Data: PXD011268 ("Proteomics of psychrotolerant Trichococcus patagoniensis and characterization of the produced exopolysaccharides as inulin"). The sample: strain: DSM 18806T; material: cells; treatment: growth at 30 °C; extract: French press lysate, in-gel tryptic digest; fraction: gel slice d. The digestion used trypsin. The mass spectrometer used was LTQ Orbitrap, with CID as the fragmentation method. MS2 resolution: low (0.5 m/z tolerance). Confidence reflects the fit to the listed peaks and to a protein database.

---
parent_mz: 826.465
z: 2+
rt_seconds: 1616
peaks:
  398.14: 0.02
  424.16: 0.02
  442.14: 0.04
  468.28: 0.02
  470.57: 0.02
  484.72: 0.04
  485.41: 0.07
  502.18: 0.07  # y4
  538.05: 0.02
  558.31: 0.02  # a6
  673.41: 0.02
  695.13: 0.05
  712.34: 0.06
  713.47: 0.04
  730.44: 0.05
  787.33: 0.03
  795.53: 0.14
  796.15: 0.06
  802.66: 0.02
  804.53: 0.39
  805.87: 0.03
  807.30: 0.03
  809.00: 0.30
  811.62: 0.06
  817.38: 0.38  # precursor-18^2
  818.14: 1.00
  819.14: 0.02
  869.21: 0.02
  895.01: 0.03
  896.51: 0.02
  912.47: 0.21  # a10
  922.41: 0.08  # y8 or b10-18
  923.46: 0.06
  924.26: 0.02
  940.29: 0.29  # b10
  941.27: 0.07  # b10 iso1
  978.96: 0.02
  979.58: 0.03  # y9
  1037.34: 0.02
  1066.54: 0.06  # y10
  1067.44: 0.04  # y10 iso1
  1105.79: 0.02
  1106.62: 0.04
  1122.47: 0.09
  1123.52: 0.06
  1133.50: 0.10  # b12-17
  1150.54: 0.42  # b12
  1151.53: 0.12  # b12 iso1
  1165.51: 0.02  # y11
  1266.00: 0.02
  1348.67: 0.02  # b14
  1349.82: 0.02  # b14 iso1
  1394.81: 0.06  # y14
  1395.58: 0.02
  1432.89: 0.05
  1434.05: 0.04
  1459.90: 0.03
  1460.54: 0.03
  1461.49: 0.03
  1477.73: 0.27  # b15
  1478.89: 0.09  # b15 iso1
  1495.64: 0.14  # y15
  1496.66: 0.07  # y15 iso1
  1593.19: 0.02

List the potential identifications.
RTGATVSGPIPLPTER [near certain, 99%]

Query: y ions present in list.
y4, y9, y10, y11, y14 and y15.

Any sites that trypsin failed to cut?
missed=1; after R1.

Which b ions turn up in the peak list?
b10, b12, b14 and b15.

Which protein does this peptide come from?
Small ribosomal subunit protein uS10 (rpsJ, A0A2T5IPA1), residues 31 to 46.